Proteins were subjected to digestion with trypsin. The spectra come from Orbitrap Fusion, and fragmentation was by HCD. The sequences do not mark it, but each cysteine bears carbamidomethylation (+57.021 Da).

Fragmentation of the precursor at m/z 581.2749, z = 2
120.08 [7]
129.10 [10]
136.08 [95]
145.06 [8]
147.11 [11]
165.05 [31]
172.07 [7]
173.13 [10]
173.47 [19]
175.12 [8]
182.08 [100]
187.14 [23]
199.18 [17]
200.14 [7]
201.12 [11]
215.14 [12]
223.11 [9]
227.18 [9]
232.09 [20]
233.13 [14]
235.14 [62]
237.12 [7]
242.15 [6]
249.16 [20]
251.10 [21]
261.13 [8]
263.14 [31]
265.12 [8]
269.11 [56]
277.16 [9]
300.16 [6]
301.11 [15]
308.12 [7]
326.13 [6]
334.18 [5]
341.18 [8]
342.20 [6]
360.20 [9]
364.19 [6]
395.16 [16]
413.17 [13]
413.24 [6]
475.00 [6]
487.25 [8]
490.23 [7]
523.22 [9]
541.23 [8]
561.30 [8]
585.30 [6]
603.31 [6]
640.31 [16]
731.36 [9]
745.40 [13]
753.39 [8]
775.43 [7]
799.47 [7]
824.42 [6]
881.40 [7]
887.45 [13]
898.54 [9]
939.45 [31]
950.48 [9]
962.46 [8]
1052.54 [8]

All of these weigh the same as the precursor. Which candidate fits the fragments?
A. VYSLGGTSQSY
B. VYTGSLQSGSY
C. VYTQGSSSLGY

Answer: B (VYTGSLQSGSY). Tally of matched b and y ions: 3 for A, 7 for B and 3 for C.

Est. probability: 0.99
Assigned peaks: {"y1": 182.08, "y2": 269.11, "y3": 326.13, "y4": 413.17, "y5": 541.23, "b2": 263.14, "b3": 364.19, "y2-H2O": 251.10, "y3-H2O": 308.12, "y4-H2O": 395.16, "y5-H2O": 523.22, "y9-H2O": 881.40, "b5-H2O": 490.23, "b6-H2O": 603.31, "b10-H2O": 962.46, "a2": 235.14, "int. GS": 145.06, "int. SL-CO": 173.13, "int. SL": 201.12, "int. SGS": 232.09, "int. YT-CO": 237.12, "int. LQ": 242.15, "int. YT": 265.12, "immonium Y": 136.08}